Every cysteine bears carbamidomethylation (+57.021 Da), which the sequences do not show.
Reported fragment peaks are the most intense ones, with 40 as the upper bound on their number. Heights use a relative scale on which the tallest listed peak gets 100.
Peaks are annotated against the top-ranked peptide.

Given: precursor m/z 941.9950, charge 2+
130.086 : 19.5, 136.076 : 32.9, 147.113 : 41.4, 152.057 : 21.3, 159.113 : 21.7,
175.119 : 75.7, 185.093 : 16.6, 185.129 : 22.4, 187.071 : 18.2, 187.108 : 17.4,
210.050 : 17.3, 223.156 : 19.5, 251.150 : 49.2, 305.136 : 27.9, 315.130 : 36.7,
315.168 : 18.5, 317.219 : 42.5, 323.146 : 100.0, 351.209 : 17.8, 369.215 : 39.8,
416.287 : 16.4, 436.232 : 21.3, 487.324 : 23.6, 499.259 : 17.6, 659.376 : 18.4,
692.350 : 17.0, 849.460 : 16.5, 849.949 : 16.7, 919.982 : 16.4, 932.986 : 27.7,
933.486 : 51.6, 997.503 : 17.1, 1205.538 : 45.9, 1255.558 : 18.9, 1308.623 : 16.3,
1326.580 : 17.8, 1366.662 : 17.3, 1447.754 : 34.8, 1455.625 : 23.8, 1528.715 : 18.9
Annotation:
| m/z | ion |
|---|---|
| 130.086 | y1-NH3 |
| 136.076 | immonium Y |
| 147.113 | y1 |
| 187.071 | internal DA |
| 223.156 | internal HL-CO |
| 251.150 | internal HL |
| 305.136 | b3-H2O |
| 317.219 | y3 |
| 323.146 | b3 |
| 416.287 | y4 |
| 436.232 | b4 |
| 487.324 | y5 |
| 659.376 | y7 |
| 849.460 | y16^2 |
| 932.986 | precursor-H2O^2 |
| 933.486 | precursor-NH3^2 |
| 1447.754 | y14 |
Leading candidate: NAHLGNINYQVGDAVGLK (99%)
Chemical formula: C82H131N25O26 | Calculated mass: 1881.9697 Da | Error: +3.0 ppm | Share of listed intensity explained: 51%

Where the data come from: The study covers Caenorhabditis elegans and Homo sapiens. Enzyme: trypsin. Fragmentation was carried out by HCD, with Q Exactive HF as the instrument.